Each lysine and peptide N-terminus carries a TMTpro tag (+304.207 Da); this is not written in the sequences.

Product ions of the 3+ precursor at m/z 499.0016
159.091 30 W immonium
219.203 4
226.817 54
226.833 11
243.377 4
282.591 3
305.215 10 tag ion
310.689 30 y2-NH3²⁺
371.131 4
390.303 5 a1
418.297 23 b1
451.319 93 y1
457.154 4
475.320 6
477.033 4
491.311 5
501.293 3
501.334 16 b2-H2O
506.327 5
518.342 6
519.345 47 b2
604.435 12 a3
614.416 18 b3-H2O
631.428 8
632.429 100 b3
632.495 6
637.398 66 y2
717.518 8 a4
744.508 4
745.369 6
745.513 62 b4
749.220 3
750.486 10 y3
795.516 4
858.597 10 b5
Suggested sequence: ITLLLWK
Estimated confidence: 99%
Modifications: only the fixed ones; Molecular formula: C61[13C]14H125N11[15N]4O15; Monoisotopic mass: 1493.9831 Da; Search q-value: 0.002; From protein: Probable O-linked GlcNAc transferase (Bd3840, Q6MGT2); Position in protein: 159-165; Organism: Bdellovibrio bacteriovorus; Measured neutral mass: 1493.983 Da; Order taken from the database: none

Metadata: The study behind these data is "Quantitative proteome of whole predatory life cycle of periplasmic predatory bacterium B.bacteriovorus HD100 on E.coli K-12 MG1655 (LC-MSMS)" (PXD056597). The biological source of the sample is Bdellovibrio bacteriovorus HD100. Experimental condition: strain: HD100 and K-12 MG1655; material: cell pellet; genotype: wild type; medium: Ca/HEPES buffer. Digest: trypsin. Spectrometer: Orbitrap Fusion Lumos.